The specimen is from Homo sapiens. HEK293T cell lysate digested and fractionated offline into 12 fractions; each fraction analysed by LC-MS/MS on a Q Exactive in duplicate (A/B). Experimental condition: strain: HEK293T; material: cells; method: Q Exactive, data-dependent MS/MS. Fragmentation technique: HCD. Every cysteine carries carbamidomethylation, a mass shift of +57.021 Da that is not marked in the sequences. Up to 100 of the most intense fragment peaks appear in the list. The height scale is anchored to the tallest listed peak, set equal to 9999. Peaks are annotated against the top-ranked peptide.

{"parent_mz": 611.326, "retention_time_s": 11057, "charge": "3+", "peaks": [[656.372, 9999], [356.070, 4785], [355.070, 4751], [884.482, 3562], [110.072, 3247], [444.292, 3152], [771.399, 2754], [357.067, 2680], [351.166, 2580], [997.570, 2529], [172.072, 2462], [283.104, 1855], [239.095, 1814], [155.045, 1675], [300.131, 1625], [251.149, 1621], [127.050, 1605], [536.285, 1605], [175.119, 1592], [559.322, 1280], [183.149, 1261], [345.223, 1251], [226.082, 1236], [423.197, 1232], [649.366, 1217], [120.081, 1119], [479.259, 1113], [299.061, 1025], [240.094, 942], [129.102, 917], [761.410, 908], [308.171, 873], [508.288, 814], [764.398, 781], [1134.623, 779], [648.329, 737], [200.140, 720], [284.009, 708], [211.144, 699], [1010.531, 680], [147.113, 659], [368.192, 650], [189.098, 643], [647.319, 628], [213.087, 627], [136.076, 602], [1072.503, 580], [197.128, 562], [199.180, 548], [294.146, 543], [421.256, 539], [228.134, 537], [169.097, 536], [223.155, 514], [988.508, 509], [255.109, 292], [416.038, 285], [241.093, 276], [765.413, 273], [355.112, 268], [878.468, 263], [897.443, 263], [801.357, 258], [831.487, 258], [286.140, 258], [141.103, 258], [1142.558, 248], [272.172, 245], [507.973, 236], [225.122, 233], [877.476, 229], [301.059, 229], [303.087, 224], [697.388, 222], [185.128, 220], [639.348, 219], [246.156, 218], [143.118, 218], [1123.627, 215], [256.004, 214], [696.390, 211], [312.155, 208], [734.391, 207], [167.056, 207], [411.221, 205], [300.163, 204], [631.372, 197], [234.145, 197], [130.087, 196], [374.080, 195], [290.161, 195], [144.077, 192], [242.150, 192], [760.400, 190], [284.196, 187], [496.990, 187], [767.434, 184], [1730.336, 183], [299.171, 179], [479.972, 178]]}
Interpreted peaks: [(175.119, "y1"), (246.156, "y2"), (345.223, "y3"), (444.292, "y4"), (559.322, "y5"), (656.372, "y6"), (771.399, "y7"), (884.482, "y8"), (997.570, "y9"), (1134.623, "y10"), (172.072, "b2"), (300.131, "b3"), (639.348, "y6-NH3"), (155.045, "b2-NH3"), (283.104, "b3-NH3"), (144.077, "a2"), (213.087, "int DP"), (223.155, "int IH-CO"), (242.150, "int QL"), (251.149, "int IH"), (286.140, "int LDG"), (308.171, "int GIH"), (312.155, "int PDV"), (411.221, "int PDVV"), (421.256, "int GIHL"), (423.197, "int DGIH"), (479.259, "int HLLD"), (110.072, "imm(H)")]
Sequence: GNQLDGIHLLDPDVVAR
How sure: 99%
Modifications: none
Formula: C79H130N24O26
Monoisotopic mass: 1830.9588 Da
Explained intensity: 48%
Cleavages seen: 12 of 16
From protein: N(6)-adenosine-methyltransferase catalytic subunit METTL3 (METTL3, Q86U44)
Residues: 548-564
Measured neutral mass: 1830.956 Da
Residues whose order the peaks leave open: G1-N2, L4-I7